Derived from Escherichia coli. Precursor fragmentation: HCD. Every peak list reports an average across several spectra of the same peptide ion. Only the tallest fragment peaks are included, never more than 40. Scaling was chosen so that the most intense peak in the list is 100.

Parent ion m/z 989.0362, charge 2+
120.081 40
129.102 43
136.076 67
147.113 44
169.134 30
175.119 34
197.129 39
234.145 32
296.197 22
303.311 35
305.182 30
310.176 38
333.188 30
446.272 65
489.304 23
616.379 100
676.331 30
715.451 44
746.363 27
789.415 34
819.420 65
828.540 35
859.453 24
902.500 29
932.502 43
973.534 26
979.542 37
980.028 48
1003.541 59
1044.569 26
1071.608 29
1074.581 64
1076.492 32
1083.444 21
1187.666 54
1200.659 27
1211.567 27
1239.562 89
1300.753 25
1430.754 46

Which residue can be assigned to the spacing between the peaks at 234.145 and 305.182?
It works out to 71.037, which fits alanine (A) (residue mass 71.037).

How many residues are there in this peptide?
19 residues.

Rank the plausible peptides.
KT[Carbamyl]FQEILAALGTGDALASK
Confidence: almost certain, 99%

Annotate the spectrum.
F immonium 120.08; y1-H2O 129.10; y1 147.11; y2 234.15; y3 305.18; y5 489.30; y9 819.42; y10 932.50; prec-H2O++ 980.03; y11 1003.54; y12 1074.58; y13 1187.67; y14 1300.75

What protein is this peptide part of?
Chaperedoxin (cnoX, P77395), residues 256 to 274.

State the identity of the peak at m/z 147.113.
m/z 147.113 is due to y1, that is, the last residue (K), charge 1+.